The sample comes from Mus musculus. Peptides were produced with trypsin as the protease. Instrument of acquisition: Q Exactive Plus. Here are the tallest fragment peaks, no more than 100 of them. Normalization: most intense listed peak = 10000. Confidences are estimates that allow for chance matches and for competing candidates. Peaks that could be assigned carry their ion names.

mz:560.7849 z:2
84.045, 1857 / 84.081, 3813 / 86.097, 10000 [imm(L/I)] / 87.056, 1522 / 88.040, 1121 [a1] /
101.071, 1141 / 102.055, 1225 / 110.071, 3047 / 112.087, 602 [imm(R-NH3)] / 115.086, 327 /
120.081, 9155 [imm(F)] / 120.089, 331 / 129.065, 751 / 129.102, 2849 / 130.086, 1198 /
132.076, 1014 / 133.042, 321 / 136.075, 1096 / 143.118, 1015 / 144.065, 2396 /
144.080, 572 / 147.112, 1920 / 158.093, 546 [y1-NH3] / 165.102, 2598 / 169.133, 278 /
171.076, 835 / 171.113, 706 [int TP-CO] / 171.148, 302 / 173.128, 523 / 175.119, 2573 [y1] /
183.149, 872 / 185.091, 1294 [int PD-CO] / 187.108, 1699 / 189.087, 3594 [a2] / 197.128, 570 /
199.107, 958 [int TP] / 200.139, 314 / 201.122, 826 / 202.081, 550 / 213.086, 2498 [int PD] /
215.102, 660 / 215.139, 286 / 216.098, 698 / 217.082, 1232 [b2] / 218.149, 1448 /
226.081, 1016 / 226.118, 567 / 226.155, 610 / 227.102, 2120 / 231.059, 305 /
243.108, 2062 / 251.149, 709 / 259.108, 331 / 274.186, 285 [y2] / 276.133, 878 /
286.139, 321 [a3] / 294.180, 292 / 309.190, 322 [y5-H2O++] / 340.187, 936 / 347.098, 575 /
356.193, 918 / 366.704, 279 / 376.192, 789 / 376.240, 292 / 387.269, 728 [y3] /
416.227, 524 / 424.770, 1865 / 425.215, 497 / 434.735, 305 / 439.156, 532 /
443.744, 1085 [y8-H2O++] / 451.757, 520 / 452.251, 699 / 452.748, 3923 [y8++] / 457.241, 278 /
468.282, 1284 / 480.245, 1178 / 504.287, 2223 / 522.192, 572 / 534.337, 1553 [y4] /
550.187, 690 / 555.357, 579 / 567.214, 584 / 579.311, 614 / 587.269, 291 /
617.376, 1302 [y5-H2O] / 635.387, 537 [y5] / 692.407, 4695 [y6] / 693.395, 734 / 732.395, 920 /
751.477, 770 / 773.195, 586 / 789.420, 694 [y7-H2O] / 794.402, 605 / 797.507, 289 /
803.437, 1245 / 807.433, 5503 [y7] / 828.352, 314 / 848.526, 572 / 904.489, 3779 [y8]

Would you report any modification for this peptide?
The answer is no.

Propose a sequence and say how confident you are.
1. DTPDGTFLVR: confident